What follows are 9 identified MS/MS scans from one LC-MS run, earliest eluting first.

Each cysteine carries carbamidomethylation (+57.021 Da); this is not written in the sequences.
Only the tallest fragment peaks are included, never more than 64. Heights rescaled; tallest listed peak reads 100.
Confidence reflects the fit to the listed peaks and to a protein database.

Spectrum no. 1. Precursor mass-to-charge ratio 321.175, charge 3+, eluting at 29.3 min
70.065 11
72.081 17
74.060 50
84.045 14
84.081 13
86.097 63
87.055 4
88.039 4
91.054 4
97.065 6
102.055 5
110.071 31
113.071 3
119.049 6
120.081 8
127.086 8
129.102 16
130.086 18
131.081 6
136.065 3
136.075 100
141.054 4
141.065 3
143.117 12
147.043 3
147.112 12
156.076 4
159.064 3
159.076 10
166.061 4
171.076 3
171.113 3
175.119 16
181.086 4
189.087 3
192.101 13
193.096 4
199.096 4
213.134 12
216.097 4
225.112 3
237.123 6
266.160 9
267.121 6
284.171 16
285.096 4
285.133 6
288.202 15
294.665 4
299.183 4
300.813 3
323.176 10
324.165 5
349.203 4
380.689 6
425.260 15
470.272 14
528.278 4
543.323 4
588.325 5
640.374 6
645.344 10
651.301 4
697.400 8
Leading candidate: YTGGLSVHK [99%]
Cleavages seen: 5 of 8
Observed mass: 960.503 Da
Explained peaks:
  72.081 immonium V
  74.060 y1++
  84.081 immonium K-NH3
  86.097 immonium L/I
  110.071 immonium H
  129.102 y1-H2O+
  130.086 y1-NH3+
  131.081 int(TG-CO)
  136.075 immonium Y
  141.065 int(TG-H2O)
  143.117 int(GL-CO)
  147.112 y1+
  159.076 int(TG)
  171.113 int(GL)
  216.097 int(TGG)
  237.123 a2+
  266.160 y2-H2O+
  284.171 y2+
  324.165 int(SVH)
  349.203 y7++
  470.272 y4+
  640.374 y6+
  697.400 y7+

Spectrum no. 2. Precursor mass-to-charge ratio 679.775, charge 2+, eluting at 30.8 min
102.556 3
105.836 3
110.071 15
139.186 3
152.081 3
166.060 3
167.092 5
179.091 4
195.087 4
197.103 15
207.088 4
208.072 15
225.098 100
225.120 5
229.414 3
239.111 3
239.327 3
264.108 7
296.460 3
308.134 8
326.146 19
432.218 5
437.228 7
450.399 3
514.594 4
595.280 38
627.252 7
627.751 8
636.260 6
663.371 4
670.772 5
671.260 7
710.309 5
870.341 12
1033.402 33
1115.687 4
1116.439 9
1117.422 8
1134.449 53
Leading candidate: SHTYCDYRQE [99%]
Cleavages seen: 7 of 9
Observed mass: 1357.535 Da
Explained peaks:
  110.071 immonium H
  197.103 a2+
  207.088 b2-H2O+
  225.098 b2+
  308.134 b3-H2O+
  326.146 b3+
  432.218 y3+
  595.280 y4+
  627.252 y9-H2O++
  627.751 y9-NH3++
  636.260 y9++
  670.772 prec-H2O++
  671.260 prec-NH3++
  710.309 y5+
  870.341 y6+
  1033.402 y7+
  1116.439 y8-H2O+
  1117.422 y8-NH3+
  1134.449 y8+

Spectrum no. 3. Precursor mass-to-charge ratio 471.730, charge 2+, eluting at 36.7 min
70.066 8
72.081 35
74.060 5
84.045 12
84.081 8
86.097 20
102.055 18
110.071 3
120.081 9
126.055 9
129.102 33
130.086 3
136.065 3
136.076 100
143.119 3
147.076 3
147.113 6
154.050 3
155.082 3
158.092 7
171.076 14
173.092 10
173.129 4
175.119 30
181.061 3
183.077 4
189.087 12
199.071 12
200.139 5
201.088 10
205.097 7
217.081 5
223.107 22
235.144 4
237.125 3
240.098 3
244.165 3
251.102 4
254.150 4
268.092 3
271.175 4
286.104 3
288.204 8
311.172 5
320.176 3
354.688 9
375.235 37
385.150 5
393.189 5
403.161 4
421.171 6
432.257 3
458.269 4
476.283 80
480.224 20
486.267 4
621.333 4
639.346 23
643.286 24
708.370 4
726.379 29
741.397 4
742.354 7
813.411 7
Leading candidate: ESSYTSLR [99%]
Cleavages seen: 7 of 7
Observed mass: 941.445 Da
Explained peaks:
  74.060 immonium T
  84.045 immonium E-H2O
  86.097 immonium L/I
  102.055 a1+
  136.076 immonium Y
  158.092 y1-NH3+
  175.119 y1+
  189.087 a2+
  199.071 b2-H2O+
  217.081 b2+
  223.107 int(SY-CO)
  251.102 int(SY)
  271.175 y2-NH3+
  286.104 b3-H2O+
  288.204 y2+
  311.172 y5-H2O++
  320.176 y5++
  354.688 y6-H2O++
  375.235 y3+
  458.269 y4-H2O+
  476.283 y4+
  621.333 y5-H2O+
  639.346 y5+
  708.370 y6-H2O+
  726.379 y6+
  813.411 y7+

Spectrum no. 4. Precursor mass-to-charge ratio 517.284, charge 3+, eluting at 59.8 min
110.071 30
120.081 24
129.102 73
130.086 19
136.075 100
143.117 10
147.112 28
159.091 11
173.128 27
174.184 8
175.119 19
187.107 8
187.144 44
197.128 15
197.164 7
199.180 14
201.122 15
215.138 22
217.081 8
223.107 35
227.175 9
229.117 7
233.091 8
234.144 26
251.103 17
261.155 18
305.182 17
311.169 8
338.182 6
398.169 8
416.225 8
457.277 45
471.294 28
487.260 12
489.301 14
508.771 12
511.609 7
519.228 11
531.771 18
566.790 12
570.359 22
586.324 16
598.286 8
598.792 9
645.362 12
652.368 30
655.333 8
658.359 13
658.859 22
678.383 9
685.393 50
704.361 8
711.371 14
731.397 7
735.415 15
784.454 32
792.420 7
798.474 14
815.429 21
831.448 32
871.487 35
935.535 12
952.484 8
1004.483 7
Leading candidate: KLIDQHYYAIASK [99%]
Cleavages seen: 10 of 12
Observed mass: 1548.830 Da
Explained peaks:
  110.071 immonium H
  129.102 y1-H2O+
  130.086 y1-NH3+
  136.075 immonium Y
  147.112 y1+
  201.122 y4-NH3++
  234.144 y2+
  305.182 y3+
  398.169 int(YYA)
  471.294 y5-H2O+
  489.301 y5+
  511.609 prec-NH3+++
  531.771 y9-H2O++
  566.790 b9++
  598.286 y10++
  598.792 y10++ M+1
  652.368 y6+
  658.859 b11++
  711.371 y12++
  735.415 b6+
  815.429 y7+
  952.484 y8+

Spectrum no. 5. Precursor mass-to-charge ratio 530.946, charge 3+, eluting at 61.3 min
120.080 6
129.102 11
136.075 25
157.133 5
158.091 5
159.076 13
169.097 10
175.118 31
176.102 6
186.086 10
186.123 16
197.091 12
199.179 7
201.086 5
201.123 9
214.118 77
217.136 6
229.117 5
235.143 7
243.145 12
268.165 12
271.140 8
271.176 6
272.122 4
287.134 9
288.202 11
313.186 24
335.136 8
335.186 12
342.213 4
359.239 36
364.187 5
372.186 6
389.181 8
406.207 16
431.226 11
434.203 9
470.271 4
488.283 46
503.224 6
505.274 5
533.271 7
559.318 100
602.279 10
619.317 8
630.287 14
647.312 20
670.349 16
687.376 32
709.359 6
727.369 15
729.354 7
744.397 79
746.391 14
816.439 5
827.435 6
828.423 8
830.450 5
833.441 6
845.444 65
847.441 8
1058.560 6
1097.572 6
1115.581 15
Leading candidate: VNVYGGGVTGQAEAIR [99%]
Cleavages seen: 13 of 15
Observed mass: 1589.816 Da
Explained peaks:
  136.075 immonium Y
  158.091 y1-NH3+
  159.076 int(TG)
  175.118 y1+
  186.086 int(GQ)
  186.123 a2+
  197.091 b2-NH3+
  201.086 int(AE)
  201.123 int(VT)
  214.118 b2+
  271.140 int(GGGV)
  271.176 y2-NH3+
  272.122 int(AEA)
  287.134 int(TGQ)
  288.202 y2+
  313.186 b3+
  335.136 int(YGGG)
  335.186 y6-H2O++
  342.213 y3-NH3+
  359.239 y3+
  364.187 y7-NH3++
  434.203 int(NVYG)
  470.271 y4-H2O+
  488.283 y4+
  505.274 a5+
  533.271 b5+
  559.318 y5+
  619.317 a7+
  630.287 b7-NH3+
  647.312 b7+
  670.349 y6-NH3+
  687.376 y6+
  727.369 y7-NH3+
  729.354 b8-NH3+
  744.397 y7+
  827.435 y8-H2O+
  828.423 y8-NH3+
  845.444 y8+
  1058.560 y11+
  1097.572 y12-H2O+
  1115.581 y12+

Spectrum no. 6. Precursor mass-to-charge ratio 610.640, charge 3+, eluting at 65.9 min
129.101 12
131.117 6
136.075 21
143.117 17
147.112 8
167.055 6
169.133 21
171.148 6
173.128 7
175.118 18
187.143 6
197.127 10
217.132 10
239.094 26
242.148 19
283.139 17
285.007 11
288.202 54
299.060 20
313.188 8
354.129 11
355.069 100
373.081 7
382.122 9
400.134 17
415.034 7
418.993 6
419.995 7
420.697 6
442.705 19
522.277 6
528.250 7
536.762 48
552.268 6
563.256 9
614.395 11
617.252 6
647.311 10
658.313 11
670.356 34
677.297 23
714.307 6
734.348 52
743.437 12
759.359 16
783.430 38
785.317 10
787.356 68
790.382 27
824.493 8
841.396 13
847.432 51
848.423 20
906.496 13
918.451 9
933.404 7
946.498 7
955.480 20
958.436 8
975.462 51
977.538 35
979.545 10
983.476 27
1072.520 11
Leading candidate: GIDRDTEPVLSM(ox)RPLD [90%]
Cleavages seen: 6 of 15
Observed mass: 1828.898 Da
Explained peaks:
  143.117 a2+
  442.705 b8++
  522.277 y9++
  647.311 y5+
  658.313 b6+
  734.348 y6+
  759.359 a7+
  783.430 y7-CH4SO+
  787.356 b7+
  847.432 y7+
  946.498 y8+
  955.480 a9+
  983.476 b9+
Looks chimeric with: FPGQLNCDLR (2+, m/z 610.30): y1+ 175.118, y2+ 288.202, y4+ 563.256, y5+ 677.297, y6+ 790.382, y8+ 975.462, y9+ 1072.520

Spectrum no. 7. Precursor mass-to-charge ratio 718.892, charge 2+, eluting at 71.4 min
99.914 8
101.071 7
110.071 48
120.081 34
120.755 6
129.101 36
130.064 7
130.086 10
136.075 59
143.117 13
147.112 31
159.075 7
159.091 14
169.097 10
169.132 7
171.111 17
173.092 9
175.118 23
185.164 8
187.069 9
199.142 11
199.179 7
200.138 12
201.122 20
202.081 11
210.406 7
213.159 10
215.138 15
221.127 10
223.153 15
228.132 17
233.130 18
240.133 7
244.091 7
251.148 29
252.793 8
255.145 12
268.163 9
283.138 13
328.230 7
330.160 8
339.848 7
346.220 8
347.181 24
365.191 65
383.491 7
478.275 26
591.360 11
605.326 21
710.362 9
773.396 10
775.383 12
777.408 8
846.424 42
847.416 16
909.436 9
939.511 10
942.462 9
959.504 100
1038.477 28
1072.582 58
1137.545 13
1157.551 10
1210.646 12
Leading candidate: NLHIIAVCNIGGR [99%]
Cleavages seen: 6 of 12
Observed mass: 1435.769 Da
Explained peaks:
  110.071 immonium H
  143.117 int(AV-CO)
  171.111 int(AV)
  175.118 y1+
  200.138 a2+
  223.153 int(LH-CO)
  228.132 b2+
  251.148 int(LH)
  347.181 b3-H2O+
  365.191 b3+
  478.275 b4+
  591.360 b5+
  605.326 y11++
  775.383 y7+
  846.424 y8+
  959.504 y9+
  1072.582 y10+

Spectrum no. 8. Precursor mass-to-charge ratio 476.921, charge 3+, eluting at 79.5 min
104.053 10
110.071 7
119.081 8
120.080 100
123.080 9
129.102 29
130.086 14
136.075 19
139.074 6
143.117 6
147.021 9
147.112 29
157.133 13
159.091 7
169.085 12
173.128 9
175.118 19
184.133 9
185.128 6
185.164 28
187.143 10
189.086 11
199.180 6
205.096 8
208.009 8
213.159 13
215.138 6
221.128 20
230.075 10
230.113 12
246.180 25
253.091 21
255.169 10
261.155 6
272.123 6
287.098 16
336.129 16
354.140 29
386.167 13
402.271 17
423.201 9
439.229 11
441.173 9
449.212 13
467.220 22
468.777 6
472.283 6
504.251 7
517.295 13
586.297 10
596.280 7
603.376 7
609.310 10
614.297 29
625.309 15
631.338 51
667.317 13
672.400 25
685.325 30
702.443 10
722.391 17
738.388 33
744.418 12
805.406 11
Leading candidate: DHTLFALNDGVVK [99%]
Cleavages seen: 11 of 12
Observed mass: 1427.741 Da
Explained peaks:
  110.071 immonium H
  120.080 immonium F
  129.102 y1-H2O+
  130.086 y1-NH3+
  147.112 y1+
  157.133 int(AL-CO)
  173.128 y3++
  185.128 int(AL)
  187.143 int(TL-CO)
  215.138 int(TL)
  230.075 int(ND)
  246.180 y2+
  253.091 b2+
  272.123 int(DGV)
  287.098 int(NDG)
  336.129 b3-H2O+
  354.140 b3+
  386.167 int(NDGV)
  402.271 y4+
  439.229 a4+
  449.212 b4-H2O+
  467.220 b4+
  517.295 y5+
  586.297 a5+
  596.280 b5-H2O+
  614.297 b5+
  631.338 y6+
  667.317 b6-H2O+
  685.325 b6+
  744.418 y7+

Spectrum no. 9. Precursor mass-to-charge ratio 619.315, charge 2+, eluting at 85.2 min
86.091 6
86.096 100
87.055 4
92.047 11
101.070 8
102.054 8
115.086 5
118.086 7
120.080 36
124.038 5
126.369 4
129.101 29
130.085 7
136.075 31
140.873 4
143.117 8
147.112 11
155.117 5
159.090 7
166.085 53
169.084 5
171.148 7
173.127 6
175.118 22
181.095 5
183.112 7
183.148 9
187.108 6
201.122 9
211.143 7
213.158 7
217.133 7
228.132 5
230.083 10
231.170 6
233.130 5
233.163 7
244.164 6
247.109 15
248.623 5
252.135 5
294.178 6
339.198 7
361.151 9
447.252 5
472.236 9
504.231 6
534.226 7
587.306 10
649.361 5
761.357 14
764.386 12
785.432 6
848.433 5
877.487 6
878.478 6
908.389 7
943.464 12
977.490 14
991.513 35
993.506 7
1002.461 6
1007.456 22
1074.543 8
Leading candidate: VM(ox)NLDRFDLV [99%]
Cleavages seen: 6 of 9
Observed mass: 1236.615 Da
Explained peaks:
  86.096 immonium L/I
  87.055 immonium N
  118.086 y1+
  120.080 immonium F
  183.112 b2-CH4SO+
  213.158 y2-H2O+
  231.170 y2+
  247.109 b2+
  361.151 b3+
  504.231 b8++
  534.226 int(DRFD)
  649.361 y5+
  764.386 y6+
  991.513 y8+
  1007.456 b8+
  1074.543 y9-CH4SO+

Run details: Experimental condition: organism: bacterioplankton community (unclassified bacteria); material: seawater, 0.2-3 µm filter fraction (free-living bacteria); setting: coastal North Sea, 1 m depth, spring phytoplankton bloom; time: sampling day 7; time of day: 9 pm (late); fraction: gel slice 19. The protein sample was treated with trypsin for digestion. The spectra come from Q Exactive, and fragmentation was by HCD.